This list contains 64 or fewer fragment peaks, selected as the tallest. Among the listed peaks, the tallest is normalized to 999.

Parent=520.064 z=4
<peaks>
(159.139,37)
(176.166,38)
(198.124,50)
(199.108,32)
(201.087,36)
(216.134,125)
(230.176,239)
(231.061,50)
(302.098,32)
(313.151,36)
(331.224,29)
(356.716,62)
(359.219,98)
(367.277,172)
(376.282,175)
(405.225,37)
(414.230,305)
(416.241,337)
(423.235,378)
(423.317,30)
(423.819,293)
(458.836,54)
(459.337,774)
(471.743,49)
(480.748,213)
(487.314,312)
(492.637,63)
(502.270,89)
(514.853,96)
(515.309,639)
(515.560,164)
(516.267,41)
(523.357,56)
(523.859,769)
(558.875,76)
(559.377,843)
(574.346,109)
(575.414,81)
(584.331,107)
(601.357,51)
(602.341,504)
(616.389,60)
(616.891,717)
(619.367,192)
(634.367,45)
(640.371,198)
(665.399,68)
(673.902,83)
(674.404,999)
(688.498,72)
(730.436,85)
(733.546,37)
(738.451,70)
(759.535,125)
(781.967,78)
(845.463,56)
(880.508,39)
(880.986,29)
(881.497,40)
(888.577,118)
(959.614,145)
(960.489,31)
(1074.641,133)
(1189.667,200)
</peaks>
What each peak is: 376.28 = y1 | 733.55 = y2 | 367.28 = y2++ | 423.82 = y3++ | 459.34 = y4++ | 523.86 = y5++ | 559.38 = y6++ | 616.89 = y7++ | 674.40 = y8++ | 730.44 = b5 | 845.46 = b6 | 423.24 = b6++ | 960.49 = b7 | 480.75 = b7++ | 516.27 = b8++ | 514.85 = y5-H2O++ | 665.40 = y8-H2O++ | 356.72 = b5-H2O++ | 414.23 = b6-H2O++ | 471.74 = b7-H2O++ | 515.56 = parent-H2O++++ | 201.09 = int AE
Top candidate: EGVSK(+229.16)DDAEALK(+229.16)K(+229.16) (0.99)
Monoisotopic mass: 2076.2035 Da | Cleavages seen: 8 of 12 | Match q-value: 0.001 | Organism: Escherichia coli | Observed mass: 2076.227 Da

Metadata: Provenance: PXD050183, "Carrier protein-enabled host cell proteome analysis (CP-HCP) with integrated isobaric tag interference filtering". Origin (species): Escherichia coli. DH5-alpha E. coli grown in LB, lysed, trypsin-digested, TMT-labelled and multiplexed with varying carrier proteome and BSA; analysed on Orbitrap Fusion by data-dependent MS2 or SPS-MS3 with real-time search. Experimental condition: strain: DH5-alpha; material: cell lysate digest; medium: LB broth. Cleaved with trypsin. Setup: Orbitrap Fusion, HCD.